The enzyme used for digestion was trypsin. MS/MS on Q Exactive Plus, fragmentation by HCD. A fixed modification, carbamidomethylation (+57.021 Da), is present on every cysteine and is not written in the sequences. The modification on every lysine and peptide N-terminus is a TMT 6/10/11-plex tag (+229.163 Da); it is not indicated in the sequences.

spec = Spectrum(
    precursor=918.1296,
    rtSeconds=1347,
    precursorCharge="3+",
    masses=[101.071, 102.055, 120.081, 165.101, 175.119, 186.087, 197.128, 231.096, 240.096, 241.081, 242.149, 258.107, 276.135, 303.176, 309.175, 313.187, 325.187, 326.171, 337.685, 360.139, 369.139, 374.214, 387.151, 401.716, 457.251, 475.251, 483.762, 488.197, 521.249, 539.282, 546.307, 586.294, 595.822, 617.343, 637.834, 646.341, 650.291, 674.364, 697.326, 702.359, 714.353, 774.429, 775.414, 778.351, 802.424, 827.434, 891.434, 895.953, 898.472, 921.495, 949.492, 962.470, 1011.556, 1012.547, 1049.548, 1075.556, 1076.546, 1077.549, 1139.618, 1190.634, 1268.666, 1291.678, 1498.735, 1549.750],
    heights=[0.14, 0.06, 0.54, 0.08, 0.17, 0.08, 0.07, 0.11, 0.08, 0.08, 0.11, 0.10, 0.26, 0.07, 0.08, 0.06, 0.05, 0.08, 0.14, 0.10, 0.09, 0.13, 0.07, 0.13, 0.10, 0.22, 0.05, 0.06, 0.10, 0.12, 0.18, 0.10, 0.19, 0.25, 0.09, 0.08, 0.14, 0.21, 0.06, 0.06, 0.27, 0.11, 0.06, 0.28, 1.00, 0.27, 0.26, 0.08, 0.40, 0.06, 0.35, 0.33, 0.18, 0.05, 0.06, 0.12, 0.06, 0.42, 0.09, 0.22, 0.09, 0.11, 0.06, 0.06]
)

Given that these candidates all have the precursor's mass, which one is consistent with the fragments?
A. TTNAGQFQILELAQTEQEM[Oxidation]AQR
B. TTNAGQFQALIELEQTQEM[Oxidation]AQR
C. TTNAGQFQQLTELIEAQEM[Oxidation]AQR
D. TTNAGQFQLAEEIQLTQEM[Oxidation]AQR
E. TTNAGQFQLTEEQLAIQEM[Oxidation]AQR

Which one? E, TTNAGQFQLTEEQLAIQEM[Oxidation]AQR.

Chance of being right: 99%
Peak labels:
- immonium Q, 101.071
- immonium E, 102.055
- immonium F, 120.081
- y1, 175.119
- int(NA), 186.087
- int(TE), 231.096
- int(EQ-H2O), 240.096
- int(QL), 242.149
- int(EQ), 258.107
- int(QF), 276.135
- y2, 303.176
- int(QLA), 313.187
- int(TEE), 360.139
- int(EEQ-H2O), 369.139
- y3, 374.214
- int(EEQ), 387.151
- y4-CH4SO, 457.251
- int(TEEQ), 488.197
- y4, 521.249
- b3, 546.307
- y5-CH4SO, 586.294
- b4, 617.343
- y5, 650.291
- b5, 674.364
- y6-CH4SO, 714.353
- a6, 774.429
- y6, 778.351
- b6, 802.424
- y7-CH4SO, 827.434
- y7, 891.434
- y8-CH4SO, 898.472
- a7, 921.495
- b7, 949.492
- y8, 962.470
- y9-CH4SO, 1011.556
- a8, 1049.548
- y9, 1075.556
- b8, 1077.549
- y10-CH4SO, 1139.618
- b9, 1190.634
- b10, 1291.678